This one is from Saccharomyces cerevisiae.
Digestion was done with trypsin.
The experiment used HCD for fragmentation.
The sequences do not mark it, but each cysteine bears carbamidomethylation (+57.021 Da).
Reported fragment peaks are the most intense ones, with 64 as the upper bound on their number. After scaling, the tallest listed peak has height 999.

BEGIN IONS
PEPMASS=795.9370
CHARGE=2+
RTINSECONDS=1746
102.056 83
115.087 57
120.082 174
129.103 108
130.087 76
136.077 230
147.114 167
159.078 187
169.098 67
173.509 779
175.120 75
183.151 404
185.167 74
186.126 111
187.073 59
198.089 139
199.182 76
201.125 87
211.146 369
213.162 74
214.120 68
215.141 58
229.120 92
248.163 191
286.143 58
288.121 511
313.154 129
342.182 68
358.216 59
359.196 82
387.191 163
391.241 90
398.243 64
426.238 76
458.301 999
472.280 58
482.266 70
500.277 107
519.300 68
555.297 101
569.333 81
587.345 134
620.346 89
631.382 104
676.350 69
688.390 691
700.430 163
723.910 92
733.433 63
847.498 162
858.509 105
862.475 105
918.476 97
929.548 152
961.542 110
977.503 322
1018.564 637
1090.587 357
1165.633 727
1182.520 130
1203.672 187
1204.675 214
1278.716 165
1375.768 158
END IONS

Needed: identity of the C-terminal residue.
Lysine, written K.

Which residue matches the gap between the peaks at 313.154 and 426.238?
A residue mass of 113.084, that of leucine or isoleucine (L/I), matches the observed gap of 113.084.

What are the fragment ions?
147.11 [y1], 248.16 [y2], 458.30 [y4], 587.35 [y5], 700.43 [y6], 847.50 [y7], 961.54 [y8], 1018.56 [y9], 1165.63 [y10], 1278.72 [y11], 1375.77 [y12], 688.39 [y12²⁺], 723.91 [y13²⁺], 313.15 [b4], 426.24 [b5], 129.10 [y1-H2O], 130.09 [y1-NH3], 569.33 [y5-H2O], 198.09 [b3-H2O], 555.30 [b6-H2O], 398.24 [a5], 169.10 [internal AP], 183.15 [internal PL-CO], 211.15 [internal PL], 215.14 [internal LT], 358.22 [internal PLF], 676.35 [internal PLFGNF], 102.06 [immonium E], 120.08 [immonium F]

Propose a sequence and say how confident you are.
- GSAPLFGNFLEPLTK	99%
Further peaks fit a co-eluting peptide: TGEVLLDETLQLMK (2+, m/z 795.43): 159.08 [b2], 288.12 [b3], 387.19 [b4], 391.24 [y3], 500.28 [b5], 519.30 [y4], 733.43 [y6], 862.48 [y7], 977.50 [y8], 1090.59 [y9], 1203.67 [y10]